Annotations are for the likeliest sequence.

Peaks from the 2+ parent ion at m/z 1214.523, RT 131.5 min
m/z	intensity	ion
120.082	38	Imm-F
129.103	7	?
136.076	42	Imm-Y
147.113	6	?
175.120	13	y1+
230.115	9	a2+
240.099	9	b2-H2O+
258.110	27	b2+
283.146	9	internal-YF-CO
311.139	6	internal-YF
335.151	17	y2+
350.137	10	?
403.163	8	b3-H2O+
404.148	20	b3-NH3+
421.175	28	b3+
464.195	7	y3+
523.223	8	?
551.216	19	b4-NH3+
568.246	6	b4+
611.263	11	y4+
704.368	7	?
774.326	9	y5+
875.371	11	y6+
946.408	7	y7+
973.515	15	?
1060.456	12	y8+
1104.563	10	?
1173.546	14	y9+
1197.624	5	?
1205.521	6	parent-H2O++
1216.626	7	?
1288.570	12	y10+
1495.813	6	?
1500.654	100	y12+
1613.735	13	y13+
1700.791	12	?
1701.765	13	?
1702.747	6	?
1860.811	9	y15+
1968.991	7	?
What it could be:
  QEYFC(+57.02)SLPDDINATYFEC(+57.02)R (near certain)
Theoretical neutral mass: 2427.0147 Da
Intensity explained: 80%
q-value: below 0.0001
Protein match: Uncharacterized protein (CAALFM_C602530CA, Q5AC28)
Location: 129-147
Order not fixed by the main ion series: Q1-E2, C5-S6, P8-D9

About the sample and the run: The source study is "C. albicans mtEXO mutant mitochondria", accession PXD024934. Species of origin: Candida albicans. Recorded for this sample: material: isolated mitochondria; extract: FASP trypsin digest. Cleavage enzyme: trypsin. Spectra were acquired by HCD fragmentation; the instrument was LTQ Orbitrap Elite.